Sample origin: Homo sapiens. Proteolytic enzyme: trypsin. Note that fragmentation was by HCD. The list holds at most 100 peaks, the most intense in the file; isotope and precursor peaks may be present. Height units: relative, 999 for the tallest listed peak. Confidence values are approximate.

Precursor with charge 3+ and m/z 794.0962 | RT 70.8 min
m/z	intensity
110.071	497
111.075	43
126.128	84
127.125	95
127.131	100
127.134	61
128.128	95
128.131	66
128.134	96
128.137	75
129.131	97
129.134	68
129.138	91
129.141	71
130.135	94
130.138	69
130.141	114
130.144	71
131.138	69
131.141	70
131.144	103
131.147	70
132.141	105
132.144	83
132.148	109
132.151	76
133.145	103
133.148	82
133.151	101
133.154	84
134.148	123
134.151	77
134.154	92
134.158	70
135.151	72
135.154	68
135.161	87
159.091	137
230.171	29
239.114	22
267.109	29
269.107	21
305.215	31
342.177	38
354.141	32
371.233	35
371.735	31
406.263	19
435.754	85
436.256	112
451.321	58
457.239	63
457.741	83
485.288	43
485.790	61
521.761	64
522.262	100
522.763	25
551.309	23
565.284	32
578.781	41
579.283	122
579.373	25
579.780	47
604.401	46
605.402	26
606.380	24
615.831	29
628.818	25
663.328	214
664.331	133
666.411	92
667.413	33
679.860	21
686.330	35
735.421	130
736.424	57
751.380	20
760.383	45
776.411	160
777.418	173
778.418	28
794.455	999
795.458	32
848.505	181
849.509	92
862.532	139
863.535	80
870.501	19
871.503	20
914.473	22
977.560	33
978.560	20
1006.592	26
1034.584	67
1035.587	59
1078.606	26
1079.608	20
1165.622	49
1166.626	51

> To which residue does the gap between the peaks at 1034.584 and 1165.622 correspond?
With a residue mass of 131.040, methionine (M) matches the gap of 131.038.

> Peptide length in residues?
The peptide is 15 residues long.

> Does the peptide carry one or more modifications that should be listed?
Yes, this peptide carries a TMTpro tag on the N-terminus and a TMTpro tag on K15.

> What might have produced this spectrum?
(+304.21)-TSLELWMHTDPVSQK(+304.21) [confident, 99%]

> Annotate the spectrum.
y1: 451.321
y2: 579.373
y3: 666.411
y5: 862.532
y6: 977.560
y7: 1078.606
b1: 406.263
b3: 606.380
b4: 735.421
b5: 848.505
b6: 1034.584
b7: 1165.622
a6: 1006.592
internal-HTD: 354.141
imm H: 110.071
imm W: 159.091
cleaved tag: 305.215
reporter: 126.128
reporter: 127.125
reporter: 127.131
reporter: 127.134
reporter: 128.128
reporter: 128.131
reporter: 128.134
reporter: 128.137
reporter: 129.131
reporter: 129.134
reporter: 129.138
reporter: 129.141
reporter: 130.135
reporter: 130.138
reporter: 130.141
reporter: 130.144
reporter: 131.138
reporter: 131.141
reporter: 131.144
reporter: 131.147
reporter: 132.141
reporter: 132.144
reporter: 132.148
reporter: 132.151
reporter: 133.145
reporter: 133.148
reporter: 133.151
reporter: 133.154
reporter: 134.148
reporter: 134.151
reporter: 134.154
reporter: 134.158
reporter: 135.151
reporter: 135.154
reporter: 135.161
imm H M+1: 111.075
y3 M+1: 667.413
b4 M+1: 736.424
b5 M+1: 849.509
y5 M+1: 863.535
y6 M+1: 978.560
b6 M+1: 1035.587
y7 M+1: 1079.608
b7 M+1: 1166.626